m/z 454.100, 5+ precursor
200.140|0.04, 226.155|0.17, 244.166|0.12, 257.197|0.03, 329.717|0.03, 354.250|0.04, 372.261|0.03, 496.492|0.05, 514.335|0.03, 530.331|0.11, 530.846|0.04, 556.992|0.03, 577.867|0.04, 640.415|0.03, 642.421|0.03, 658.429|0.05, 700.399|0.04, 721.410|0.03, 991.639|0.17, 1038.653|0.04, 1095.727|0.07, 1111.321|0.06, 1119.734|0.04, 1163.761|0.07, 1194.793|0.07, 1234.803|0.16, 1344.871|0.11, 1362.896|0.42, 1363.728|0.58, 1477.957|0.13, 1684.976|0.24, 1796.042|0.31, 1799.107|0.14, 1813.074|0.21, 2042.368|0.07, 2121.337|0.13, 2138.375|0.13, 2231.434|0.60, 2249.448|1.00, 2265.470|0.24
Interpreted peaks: y2-H2O 226.155, y2 244.166, b2 257.197, y6++ 329.717, y3-H2O 354.250, y3 372.261, y5 530.331, y11++ 577.867, y6-H2O 640.415, y6 658.429, b9-NH3 1095.727, b10-NH3 1194.793, y19-NH3 2121.337, y19 2138.375
Top hit: KKTKKEIKKVATPKKASKPK (confidence 0.90)
Mods: none | Molecular formula: C103H192N30O26 | Monoisotopic mass: 2265.4624 Da | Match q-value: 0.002 | From protein: Histone H1.0 (H1-0, P07305) | Protein positions: 108-127 | Organism: Homo sapiens | Residues the ladder does not order: T3-K9, V10-K14, A16-S17, P19-K20

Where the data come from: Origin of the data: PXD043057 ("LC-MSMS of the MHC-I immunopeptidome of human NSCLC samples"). The sample under study is from Homo sapiens. Sample conditions: material: lung tumor tissue; clinical group: non-small cell lung carcinoma; extract: MHC class I immunoprecipitation (W6/32), eluted peptides. Take into account that no protease digestion was applied to these peptides. MS used: orbitrap.